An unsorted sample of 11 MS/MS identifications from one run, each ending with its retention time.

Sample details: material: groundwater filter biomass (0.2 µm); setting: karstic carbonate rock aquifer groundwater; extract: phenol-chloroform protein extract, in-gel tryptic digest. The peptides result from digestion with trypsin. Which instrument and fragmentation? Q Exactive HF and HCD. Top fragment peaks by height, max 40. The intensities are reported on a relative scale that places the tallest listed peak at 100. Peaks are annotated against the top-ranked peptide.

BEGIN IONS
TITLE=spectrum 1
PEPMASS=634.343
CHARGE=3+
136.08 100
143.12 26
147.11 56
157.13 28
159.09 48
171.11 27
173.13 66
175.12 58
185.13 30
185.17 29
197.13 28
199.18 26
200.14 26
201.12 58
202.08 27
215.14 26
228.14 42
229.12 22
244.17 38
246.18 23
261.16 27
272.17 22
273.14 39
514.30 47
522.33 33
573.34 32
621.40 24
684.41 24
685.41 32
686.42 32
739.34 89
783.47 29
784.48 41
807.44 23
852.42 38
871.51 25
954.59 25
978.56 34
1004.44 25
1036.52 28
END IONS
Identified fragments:
147.11 → y1 +K
246.18 → y2 +V
522.33 → y4 +YI
621.40 → y5 +V
978.56 → y8 +EEV
185.13 → b2 +IA
739.34 → b7
852.42 → b8 +I
157.13 → a2
136.08 → Imm-Y
Proposed peptide: IADHSTNIAEEVVYIVK
Certainty: very strong
RT: 62.6 min

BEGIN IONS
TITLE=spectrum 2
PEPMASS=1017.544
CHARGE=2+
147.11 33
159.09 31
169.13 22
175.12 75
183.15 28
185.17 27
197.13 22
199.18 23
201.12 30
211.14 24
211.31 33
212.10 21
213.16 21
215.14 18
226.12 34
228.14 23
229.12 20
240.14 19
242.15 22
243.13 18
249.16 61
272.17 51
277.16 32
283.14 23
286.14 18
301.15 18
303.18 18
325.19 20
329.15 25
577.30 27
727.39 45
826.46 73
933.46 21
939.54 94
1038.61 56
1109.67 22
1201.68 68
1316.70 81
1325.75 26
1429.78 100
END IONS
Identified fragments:
175.12 → y1 +R
272.17 → y2 +P
727.39 → y6
826.46 → y7 +V
939.54 → y8 +I
1038.61 → y9 +V
1201.68 → y10 +Y
1316.70 → y11 +D
1429.78 → y12 +L
277.16 → b2 +YL
249.16 → a2
183.15 → IP-CO internal
185.17 → VL-CO internal
201.12 → LD-CO internal
211.14 → IP internal
213.16 → VL internal
228.14 → NI internal
229.12 → LD internal
286.14 → LGD internal
325.19 → NIP internal
329.15 → GDGV internal
Proposed peptide: YLGDGVLDYVIVNNNIPR
Certainty: very strong
RT: 75.2 min

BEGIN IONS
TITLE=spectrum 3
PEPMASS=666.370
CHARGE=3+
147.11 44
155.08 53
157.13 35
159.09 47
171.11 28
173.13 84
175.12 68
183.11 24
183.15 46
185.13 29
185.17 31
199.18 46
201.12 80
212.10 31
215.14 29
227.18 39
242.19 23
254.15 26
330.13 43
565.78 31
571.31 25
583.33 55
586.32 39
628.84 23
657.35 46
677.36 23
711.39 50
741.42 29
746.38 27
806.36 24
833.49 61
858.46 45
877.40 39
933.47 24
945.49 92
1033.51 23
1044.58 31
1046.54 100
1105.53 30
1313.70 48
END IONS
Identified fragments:
175.12 → y1 +R
583.33 → y5
711.39 → y6 +Q
858.46 → y7 +F
945.49 → y8 +S
1046.54 → y9 +T
628.84 → y11^2 +PI
1313.70 → y12 +G
657.35 → y12^2
242.19 → b2 +LK
571.31 → b5 +DDV
741.42 → b7 +IG
330.13 → DDV internal
Proposed peptide: LKDDVIGPITSFQGHTIR
Certainty: very strong
RT: 48.6 min

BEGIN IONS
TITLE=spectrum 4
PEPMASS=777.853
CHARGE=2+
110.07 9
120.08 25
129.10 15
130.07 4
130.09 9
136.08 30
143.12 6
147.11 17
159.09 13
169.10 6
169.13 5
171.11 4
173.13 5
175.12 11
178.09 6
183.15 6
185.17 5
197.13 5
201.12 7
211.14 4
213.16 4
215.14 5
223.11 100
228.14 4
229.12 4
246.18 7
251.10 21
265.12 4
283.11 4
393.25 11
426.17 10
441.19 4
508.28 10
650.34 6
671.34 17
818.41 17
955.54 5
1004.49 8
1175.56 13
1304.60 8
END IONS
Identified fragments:
147.11 → y1 +K
246.18 → y2 +V
393.25 → y3 +F
508.28 → y4 +D
671.34 → y5 +Y
818.41 → y6 +F
1004.49 → y7 +W
1175.56 → y9 +GN
1304.60 → y10 +E
251.10 → b2 +SY
129.10 → y1-H2O
130.09 → y1-NH3
223.11 → a2
426.17 → FYD internal
120.08 → Imm-F
136.08 → Imm-Y
159.09 → Imm-W
Proposed peptide: SYEGNWFYDFVK
Certainty: very strong
RT: 72.4 min

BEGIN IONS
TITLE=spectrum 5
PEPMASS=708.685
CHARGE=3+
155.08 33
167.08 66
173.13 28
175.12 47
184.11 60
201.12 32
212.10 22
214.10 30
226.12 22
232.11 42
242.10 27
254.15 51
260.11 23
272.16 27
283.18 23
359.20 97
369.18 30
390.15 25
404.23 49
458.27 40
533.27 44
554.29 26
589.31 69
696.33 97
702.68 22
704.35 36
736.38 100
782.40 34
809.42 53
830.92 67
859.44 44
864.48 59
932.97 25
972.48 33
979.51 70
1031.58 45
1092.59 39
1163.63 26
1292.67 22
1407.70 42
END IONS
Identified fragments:
175.12 → y1 +R
359.20 → y3 +PS
458.27 → y4 +V
589.31 → y5 +M
736.38 → y6 +F
864.48 → y7 +K
1092.59 → y9 +VE
1163.63 → y10 +A
1292.67 → y11 +E
1407.70 → y12 +D
704.35 → y12^2
782.40 → y14^2 +GV
830.92 → y15^2 +P
859.44 → y16^2 +G
932.97 → y17^2 +F
260.11 → b2 +QM
242.10 → b2-H2O
390.15 → b3-NH3
232.11 → a2
702.68 → parent-H2O^3
155.08 → GP internal
212.10 → GPG internal
254.15 → PGV internal
369.18 → PGVD internal
Proposed peptide: QMFGPGVDEAVEKFMVPSR
Certainty: very strong
RT: 72.2 min

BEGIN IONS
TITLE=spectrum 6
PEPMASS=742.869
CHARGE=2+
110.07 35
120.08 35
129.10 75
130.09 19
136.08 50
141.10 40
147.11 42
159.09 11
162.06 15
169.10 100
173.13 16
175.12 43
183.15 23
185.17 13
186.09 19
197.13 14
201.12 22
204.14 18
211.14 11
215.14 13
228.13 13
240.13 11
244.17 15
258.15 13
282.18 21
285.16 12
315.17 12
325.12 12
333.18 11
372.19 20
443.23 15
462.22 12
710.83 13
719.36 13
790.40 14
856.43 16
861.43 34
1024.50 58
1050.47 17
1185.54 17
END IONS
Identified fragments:
147.11 → y1 +K
204.14 → y2 +G
333.18 → y3 +E
462.22 → y4 +E
719.36 → y7 +GSI
790.40 → y8 +A
861.43 → y9 +A
1024.50 → y10 +Y
129.10 → y1-H2O
130.09 → y1-NH3
315.17 → y3-H2O
443.23 → b4-H2O
240.13 → GSI-H2O internal
258.15 → GSI internal
136.08 → Imm-Y
Proposed peptide: SPIYYAAGSIEEGK
Certainty: strong
Competing matches: SIPYYAAGSIEEGK, very weak
RT: 34.9 min

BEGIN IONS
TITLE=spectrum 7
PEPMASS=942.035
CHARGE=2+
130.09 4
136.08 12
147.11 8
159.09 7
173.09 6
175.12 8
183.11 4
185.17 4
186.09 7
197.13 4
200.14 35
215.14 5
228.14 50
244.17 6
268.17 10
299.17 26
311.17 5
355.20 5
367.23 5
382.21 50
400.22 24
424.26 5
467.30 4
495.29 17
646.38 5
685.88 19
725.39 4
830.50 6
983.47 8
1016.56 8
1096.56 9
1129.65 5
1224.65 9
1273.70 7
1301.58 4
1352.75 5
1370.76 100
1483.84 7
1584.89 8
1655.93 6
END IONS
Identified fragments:
147.11 → y1 +K
646.38 → y5
830.50 → y7 +AI
1016.56 → y9 +GE
1129.65 → y10 +L
1273.70 → y12 +GS
1370.76 → y13 +P
685.88 → y13^2
1483.84 → y14 +L
1584.89 → y15 +T
1655.93 → y16 +A
228.14 → b2 +NI
299.17 → b3 +A
400.22 → b4 +T
130.09 → y1-NH3
1352.75 → y13-H2O
382.21 → b4-H2O
495.29 → b5-H2O
200.14 → a2
173.09 → AT internal
197.13 → TL-H2O internal
215.14 → TL internal
268.17 → LPG internal
355.20 → LPGS internal
Proposed peptide: NIATLPGSLGEAIEELKK
Certainty: very strong
RT: 74.6 min

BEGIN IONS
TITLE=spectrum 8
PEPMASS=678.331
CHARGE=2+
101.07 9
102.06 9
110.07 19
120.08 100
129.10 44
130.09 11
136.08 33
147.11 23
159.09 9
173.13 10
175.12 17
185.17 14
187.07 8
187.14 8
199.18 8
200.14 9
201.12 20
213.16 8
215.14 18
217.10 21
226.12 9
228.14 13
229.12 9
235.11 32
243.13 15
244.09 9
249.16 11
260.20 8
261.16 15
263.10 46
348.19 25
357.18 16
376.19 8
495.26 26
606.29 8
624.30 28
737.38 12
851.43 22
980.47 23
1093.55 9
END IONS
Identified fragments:
147.11 → y1 +K
261.16 → y2 +N
348.19 → y3 +S
495.26 → y4 +F
624.30 → y5 +E
737.38 → y6 +I
851.43 → y7 +N
980.47 → y8 +E
1093.55 → y9 +I
263.10 → b2 +FD
376.19 → b3 +I
129.10 → y1-H2O
130.09 → y1-NH3
606.29 → y5-H2O
235.11 → a2
200.14 → NI-CO internal
201.12 → DI-CO internal
215.14 → IE-CO internal
228.14 → NI internal
229.12 → DI internal
243.13 → IE internal
244.09 → EN internal
357.18 → IEN internal
102.06 → Imm-E
120.08 → Imm-F
Proposed peptide: FDIENIEFSNK
Certainty: very strong
RT: 53.9 min

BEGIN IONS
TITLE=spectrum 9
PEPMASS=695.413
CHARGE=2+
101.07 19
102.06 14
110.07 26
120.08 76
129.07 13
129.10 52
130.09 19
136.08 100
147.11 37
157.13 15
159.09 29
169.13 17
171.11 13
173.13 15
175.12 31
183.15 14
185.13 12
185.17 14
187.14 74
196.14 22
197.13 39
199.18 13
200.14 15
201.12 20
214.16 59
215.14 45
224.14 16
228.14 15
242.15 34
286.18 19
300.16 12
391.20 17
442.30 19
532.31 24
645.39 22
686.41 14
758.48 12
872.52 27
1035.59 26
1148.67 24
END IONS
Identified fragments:
147.11 → y1 +K
532.31 → y5
645.39 → y6 +L
758.48 → y7 +L
872.52 → y8 +N
1035.59 → y9 +Y
1148.67 → y10 +L
242.15 → b2 +QI
129.10 → y1-H2O
130.09 → y1-NH3
224.14 → b2-H2O
101.07 → a1
214.16 → a2
686.41 → parent-H2O^2
157.13 → AI-CO internal
173.13 → LS-CO internal
185.13 → AI internal
200.14 → NL-CO internal
201.12 → LS internal
228.14 → NL internal
391.20 → LYN internal
136.08 → Imm-Y
Proposed peptide: QILYNLLSNAIK
Certainty: very strong
RT: 72.1 min

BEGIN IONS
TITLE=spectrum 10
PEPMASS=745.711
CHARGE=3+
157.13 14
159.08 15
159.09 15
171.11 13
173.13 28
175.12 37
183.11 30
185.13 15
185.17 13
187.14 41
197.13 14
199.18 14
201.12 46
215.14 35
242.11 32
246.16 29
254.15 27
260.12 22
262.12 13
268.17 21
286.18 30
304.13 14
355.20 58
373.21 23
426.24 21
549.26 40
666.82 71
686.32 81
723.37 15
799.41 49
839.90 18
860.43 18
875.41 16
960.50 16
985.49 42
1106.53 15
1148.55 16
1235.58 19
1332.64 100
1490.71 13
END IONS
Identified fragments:
175.12 → y1 +R
246.16 → y2 +A
549.26 → y5 +SSE
686.32 → y6 +H
799.41 → y7 +I
985.49 → y8 +W
1148.55 → y9 +Y
1235.58 → y10 +S
1332.64 → y11 +P
666.82 → y11^2
1490.71 → y13 +GT
839.90 → y15^2 +ST
875.41 → y16^2 +A
201.12 → b2 +IS
373.21 → b4 +AT
183.11 → b2-H2O
254.15 → b3-H2O
355.20 → b4-H2O
173.13 → a2
157.13 → LA-CO internal
159.08 → SA internal
185.13 → LA internal
187.14 → TL-CO internal
197.13 → TL-H2O internal
215.14 → TL internal
242.11 → SAT-H2O internal
260.12 → SAT internal
268.17 → ATL-H2O internal
286.18 → ATL internal
159.09 → Imm-W
Proposed peptide: ISATLASTGTPSYWIHSSEAR
Certainty: very strong
RT: 51.2 min

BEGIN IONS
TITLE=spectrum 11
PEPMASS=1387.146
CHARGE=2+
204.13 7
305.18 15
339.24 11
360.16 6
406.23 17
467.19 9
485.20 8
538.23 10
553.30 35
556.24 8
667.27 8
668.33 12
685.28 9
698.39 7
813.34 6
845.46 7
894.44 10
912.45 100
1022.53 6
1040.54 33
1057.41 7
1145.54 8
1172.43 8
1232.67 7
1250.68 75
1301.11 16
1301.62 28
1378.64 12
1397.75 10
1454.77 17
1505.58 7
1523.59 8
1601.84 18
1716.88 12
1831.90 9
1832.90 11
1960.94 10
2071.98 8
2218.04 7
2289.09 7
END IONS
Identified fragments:
204.13 → y2 +GK
305.18 → y3 +T
406.23 → y4 +T
553.30 → y5 +F
668.33 → y6 +D
912.45 → y8 +PF
1040.54 → y9 +K
1250.68 → y11 +PI
1397.75 → y12 +F
1454.77 → y13 +G
1601.84 → y14 +F
1716.88 → y15 +D
1831.90 → y16 +D
1960.94 → y17 +E
2218.04 → y19 +EQ
2289.09 → y20 +A
1301.11 → y24^2
485.20 → b6
556.24 → b7 +A
685.28 → b8 +E
813.34 → b9 +Q
1057.41 → b11 +ED
1172.43 → b12 +D
1523.59 → b15 +FGF
894.44 → y8-H2O
1022.53 → y9-H2O
1232.67 → y11-H2O
2071.98 → y18-NH3
467.19 → b6-H2O
538.23 → b7-H2O
667.27 → b8-H2O
1505.58 → b15-H2O
339.24 → PIK internal
360.16 → PFD internal
698.39 → PIKPFD internal
1301.62 → y24^2 M+1
1832.90 → y16 M+1
Proposed peptide: GDGPSAAEQEDDFGFPIKPFDFTTGK
Certainty: very strong
RT: 73.2 min